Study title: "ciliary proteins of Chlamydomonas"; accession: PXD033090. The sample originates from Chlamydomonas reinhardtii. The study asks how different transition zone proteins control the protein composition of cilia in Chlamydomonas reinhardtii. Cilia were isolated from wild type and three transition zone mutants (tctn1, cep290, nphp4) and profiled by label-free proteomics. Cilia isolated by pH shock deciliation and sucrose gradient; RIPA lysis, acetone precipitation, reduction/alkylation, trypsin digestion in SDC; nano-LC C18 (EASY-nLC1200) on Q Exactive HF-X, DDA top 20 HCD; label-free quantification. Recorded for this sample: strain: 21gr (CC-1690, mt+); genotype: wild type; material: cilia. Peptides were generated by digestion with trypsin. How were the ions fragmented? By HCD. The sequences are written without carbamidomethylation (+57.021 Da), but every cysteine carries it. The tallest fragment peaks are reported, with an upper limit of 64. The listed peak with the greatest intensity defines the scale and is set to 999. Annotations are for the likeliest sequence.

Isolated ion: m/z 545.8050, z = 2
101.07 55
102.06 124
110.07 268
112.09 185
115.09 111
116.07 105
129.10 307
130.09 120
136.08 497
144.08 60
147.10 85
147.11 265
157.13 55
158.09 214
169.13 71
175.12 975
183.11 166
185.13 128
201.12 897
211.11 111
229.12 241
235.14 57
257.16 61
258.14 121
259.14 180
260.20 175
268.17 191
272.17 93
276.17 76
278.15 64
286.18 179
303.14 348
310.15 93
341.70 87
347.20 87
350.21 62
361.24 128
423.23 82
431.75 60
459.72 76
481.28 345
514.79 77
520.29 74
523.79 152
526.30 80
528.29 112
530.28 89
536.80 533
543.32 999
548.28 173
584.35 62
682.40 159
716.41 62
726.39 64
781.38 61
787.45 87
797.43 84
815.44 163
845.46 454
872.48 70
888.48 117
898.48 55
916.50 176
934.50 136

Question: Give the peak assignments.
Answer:
mz,ion
543.32,y5
175.12,y1
201.12,a2
536.80,parent-H2O(2+)
136.08,Y immonium
845.46,y7-NH3
481.28,y8(2+)
229.12,b2
158.09,y1-NH3
268.17,int PVA
112.09,R-NH3 immonium
259.14,y2-NH3
916.50,b8
548.28,b4
815.44,b7
682.40,y6-NH3
102.06,a1
211.11,b2-H2O
272.17,y5(2+)
530.28,b4-H2O
347.20,y3
341.70,y6-NH3(2+)
787.45,a7
797.43,b7-H2O
423.23,y7-NH3(2+)
526.30,y5-NH3
276.17,y2
520.29,a4
726.39,b6-H2O
350.21,y6(2+)
431.75,y7(2+)
898.48,b8-H2O

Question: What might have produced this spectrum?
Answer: EVYRPVATR, probability 0.99

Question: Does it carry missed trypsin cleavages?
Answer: No site was missed.

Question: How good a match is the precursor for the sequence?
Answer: Error in ppm: +2.2 (calculated m/z 545.8038).

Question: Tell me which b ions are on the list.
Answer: b2, b4, b7 and b8.